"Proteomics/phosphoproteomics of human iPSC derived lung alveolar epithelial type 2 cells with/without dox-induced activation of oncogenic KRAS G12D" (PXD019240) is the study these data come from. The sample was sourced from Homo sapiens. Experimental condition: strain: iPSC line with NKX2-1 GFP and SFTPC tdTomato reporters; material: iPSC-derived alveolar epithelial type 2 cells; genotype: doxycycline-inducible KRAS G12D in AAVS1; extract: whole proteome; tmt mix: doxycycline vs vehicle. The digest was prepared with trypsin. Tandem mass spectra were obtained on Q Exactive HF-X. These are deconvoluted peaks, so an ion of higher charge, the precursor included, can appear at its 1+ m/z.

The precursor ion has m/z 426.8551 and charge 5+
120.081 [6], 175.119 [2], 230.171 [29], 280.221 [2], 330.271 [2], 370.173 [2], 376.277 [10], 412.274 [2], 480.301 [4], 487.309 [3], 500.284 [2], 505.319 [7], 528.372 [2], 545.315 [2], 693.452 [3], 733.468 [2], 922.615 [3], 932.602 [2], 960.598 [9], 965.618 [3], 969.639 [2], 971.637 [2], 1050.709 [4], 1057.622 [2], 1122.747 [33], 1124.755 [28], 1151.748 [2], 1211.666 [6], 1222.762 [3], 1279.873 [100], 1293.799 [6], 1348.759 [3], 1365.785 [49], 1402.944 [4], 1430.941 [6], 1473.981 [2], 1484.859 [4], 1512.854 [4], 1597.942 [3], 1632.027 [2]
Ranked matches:
1. (+229.16)-LRPHC(+57.02)K(+229.16)DFLEK(+229.16) - 0.99
Modified residues: a TMT 6/10/11-plex tag on the N-terminus, carbamidomethylation on C5, a TMT 6/10/11-plex tag on K6 and a TMT 6/10/11-plex tag on K11
Bonds covered: 5 of 10
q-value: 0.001
Protein match: RNA polymerase II subunit A C-terminal domain phosphatase (CTDP1, Q9Y5B0)
Species: Homo sapiens
Neutral mass: 2129.239 Da
Order not fixed by the main ion series: L1-H4, C5-D7
Labelled peaks: 120.081: imm(F), 230.171: cleaved tag, 376.277: y1, 487.309: y2-H2O, 505.319: y2, 733.468: b4, 1348.759: b7-NH3, 1365.785: b7, 1484.859: a8, 1512.854: b8